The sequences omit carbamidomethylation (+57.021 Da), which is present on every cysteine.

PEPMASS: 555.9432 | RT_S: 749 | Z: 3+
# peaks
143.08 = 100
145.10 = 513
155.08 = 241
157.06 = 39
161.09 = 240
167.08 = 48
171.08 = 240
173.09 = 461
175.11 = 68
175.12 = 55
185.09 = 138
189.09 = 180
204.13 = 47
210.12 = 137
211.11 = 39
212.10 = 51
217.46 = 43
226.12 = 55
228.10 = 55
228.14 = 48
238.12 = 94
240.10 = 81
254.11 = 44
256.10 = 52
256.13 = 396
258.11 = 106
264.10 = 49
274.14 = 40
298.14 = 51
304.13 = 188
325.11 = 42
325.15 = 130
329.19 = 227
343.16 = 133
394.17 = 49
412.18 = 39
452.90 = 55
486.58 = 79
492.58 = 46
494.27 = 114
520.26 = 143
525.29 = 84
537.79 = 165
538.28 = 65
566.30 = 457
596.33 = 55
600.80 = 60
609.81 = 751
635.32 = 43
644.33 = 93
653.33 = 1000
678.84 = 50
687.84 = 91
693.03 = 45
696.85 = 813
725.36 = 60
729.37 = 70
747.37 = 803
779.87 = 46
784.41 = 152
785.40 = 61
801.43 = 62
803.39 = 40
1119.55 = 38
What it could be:
- ATTSSSGSSVSTAGRPGR [secure]
Mods: none; Calculated mass: 1664.8078 Da; Precursor mass error: -0.0 ppm; Explained intensity: 74%; Backbone bonds with an ion: 10 of 17; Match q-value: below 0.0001; From protein: Lamin-B2 (LMNB2, F1MJI7); Species: Bos taurus; Order not shown by the fragments: A1-T2, S9-V10, S11-R15, P16-G17
Identified fragments:
| m/z | ion |
|---|---|
| 145.10 | a2 |
| 155.08 | b2-H2O |
| 161.09 | internal TS-CO |
| 171.08 | internal TS-H2O |
| 173.09 | b2 |
| 175.12 | y1 |
| 189.09 | internal TS |
| 256.13 | b3-H2O |
| 274.14 | b3 |
| 329.19 | y3 |
| 343.16 | b4-H2O |
| 494.27 | y10^2 |
| 525.29 | y5-NH3 |
| 537.79 | y11^2 |
| 566.30 | y12^2 |
| 596.33 | y6-NH3 |
| 600.80 | y13-H2O^2 |
| 609.81 | y13^2 |
| 644.33 | y14-H2O^2 |
| 653.33 | y14^2 |
| 687.84 | y15-H2O^2 |
| 696.85 | y15^2 |
| 747.37 | y16^2 |
| 784.41 | y8-NH3 |
| 801.43 | y8 |

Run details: This one is from Bos taurus. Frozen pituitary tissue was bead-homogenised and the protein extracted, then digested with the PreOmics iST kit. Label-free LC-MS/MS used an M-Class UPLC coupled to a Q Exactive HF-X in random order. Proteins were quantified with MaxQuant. Sample details: material: anterior pituitary; treatment: high plane of nutrition; time: 21 weeks of age. Proteins were cut into peptides with trypsin. The experiment used HCD for fragmentation.